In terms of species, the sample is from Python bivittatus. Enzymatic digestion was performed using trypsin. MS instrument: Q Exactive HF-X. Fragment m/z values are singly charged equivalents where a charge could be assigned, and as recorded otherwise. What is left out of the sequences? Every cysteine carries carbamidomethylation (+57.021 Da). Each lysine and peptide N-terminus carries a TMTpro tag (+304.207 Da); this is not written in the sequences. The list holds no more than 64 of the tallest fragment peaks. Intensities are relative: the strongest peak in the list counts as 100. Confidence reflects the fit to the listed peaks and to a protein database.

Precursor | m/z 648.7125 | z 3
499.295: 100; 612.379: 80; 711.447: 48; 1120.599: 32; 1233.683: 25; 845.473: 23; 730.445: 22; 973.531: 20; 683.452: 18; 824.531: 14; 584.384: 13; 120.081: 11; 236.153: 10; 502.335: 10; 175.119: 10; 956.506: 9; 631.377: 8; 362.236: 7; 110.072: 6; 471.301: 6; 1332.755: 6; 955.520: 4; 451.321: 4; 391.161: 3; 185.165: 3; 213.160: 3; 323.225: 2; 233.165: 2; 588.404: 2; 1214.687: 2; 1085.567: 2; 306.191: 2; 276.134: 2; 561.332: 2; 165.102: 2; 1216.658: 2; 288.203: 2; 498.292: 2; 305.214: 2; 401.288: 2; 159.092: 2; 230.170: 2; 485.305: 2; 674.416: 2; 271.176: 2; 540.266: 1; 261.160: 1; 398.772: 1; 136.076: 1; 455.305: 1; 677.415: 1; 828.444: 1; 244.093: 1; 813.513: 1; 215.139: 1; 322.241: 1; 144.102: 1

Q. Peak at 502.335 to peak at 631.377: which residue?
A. The gap is 129.042, which matches glutamate (E), residue mass 129.043.

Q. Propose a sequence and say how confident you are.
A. GHLVLFQDVETLIR (prob. 99%)

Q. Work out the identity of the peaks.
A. immonium H = 110.072; immonium F = 120.081; y1 = 175.119; internal-LV-28 = 185.165; internal-LV = 213.160; internal-TL = 215.139; internal-LF-28 = 233.165; internal-QD = 244.093; internal-LF = 261.160; y2-17 = 271.176; internal-FQ = 276.134; y2 = 288.203; tag ion = 305.214; b1 = 362.236; internal-FQD = 391.161; y3 = 401.288; a2 = 471.301; y4-17 = 485.305; b2 = 499.295; y4 = 502.335; a3 = 584.384; b3 = 612.379; y5 = 631.377; a4 = 683.452; b4 = 711.447; y6 = 730.445; b5 = 824.531; y7-17 = 828.444; y7 = 845.473; y8-18 = 955.520; y8-17 = 956.506; y8 = 973.531; y9 = 1120.599; b8 = 1214.687; y10-17 = 1216.658; y10 = 1233.683; y11 = 1332.755

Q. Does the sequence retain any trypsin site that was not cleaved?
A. It has none.

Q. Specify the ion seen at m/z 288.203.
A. It is y2 at m/z 288.203: the last 2 residues (IR), charge 1+.

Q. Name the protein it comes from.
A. Integrator complex subunit 9 (INTS9, A0A9F2R082), residues 614 to 627.

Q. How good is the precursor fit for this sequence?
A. The m/z calculates to 648.7128, so the error is -0.4 ppm.